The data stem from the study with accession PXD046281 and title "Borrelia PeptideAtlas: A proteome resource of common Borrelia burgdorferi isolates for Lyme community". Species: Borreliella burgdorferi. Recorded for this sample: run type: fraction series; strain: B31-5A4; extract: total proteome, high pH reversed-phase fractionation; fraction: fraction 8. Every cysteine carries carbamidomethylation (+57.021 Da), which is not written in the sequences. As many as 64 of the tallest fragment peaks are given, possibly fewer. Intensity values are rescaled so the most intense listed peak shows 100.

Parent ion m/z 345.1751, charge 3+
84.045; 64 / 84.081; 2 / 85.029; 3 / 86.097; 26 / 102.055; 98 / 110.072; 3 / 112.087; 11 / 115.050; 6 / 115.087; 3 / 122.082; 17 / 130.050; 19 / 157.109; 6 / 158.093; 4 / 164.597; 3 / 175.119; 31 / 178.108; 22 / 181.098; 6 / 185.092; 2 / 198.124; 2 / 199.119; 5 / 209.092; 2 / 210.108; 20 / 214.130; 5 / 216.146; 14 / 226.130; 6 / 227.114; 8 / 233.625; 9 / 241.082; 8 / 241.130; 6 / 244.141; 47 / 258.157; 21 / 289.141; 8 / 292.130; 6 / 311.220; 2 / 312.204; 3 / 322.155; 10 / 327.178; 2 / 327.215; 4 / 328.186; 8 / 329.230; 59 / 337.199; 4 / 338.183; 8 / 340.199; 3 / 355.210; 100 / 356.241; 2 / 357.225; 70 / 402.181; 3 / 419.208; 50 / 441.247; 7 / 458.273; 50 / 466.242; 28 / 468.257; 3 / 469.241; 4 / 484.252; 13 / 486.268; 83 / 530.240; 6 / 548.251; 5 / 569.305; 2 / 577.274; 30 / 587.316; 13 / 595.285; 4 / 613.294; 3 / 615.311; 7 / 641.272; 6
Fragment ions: 175.119 y1 +R, 322.155 y2 +M[Oxidation], 419.208 y3 +P, 210.108 y3^2, 548.251 y4 +E, 244.141 b2 +RS, 357.225 b3 +L, 486.268 b4 +E, 615.311 b5 +E, 157.109 y1-H2O, 158.093 y1-NH3, 258.157 y2-CH4SO, 355.210 y3-CH4SO, 402.181 y3-NH3, 178.108 y3-CH4SO^2, 484.252 y4-CH4SO, 530.240 y4-H2O, 613.294 y5-CH4SO, 226.130 b2-H2O, 227.114 b2-NH3, 340.199 b3-NH3, 468.257 b4-H2O, 469.241 b4-NH3, 216.146 a2, 329.230 a3, 458.273 a4, 587.316 a5, 84.045 imm. E-H2O, 86.097 imm. L/I, 102.055 imm. E, 112.087 imm. R-NH3
Possible identities: {"RSLEEPM[Oxidation]R": 0.99}
Mods: oxidation on M7; Theoretical neutral mass: 1032.5022 Da; Precursor mass error: +1.2 ppm; Matched intensity: 79%; Bonds covered: 6 of 7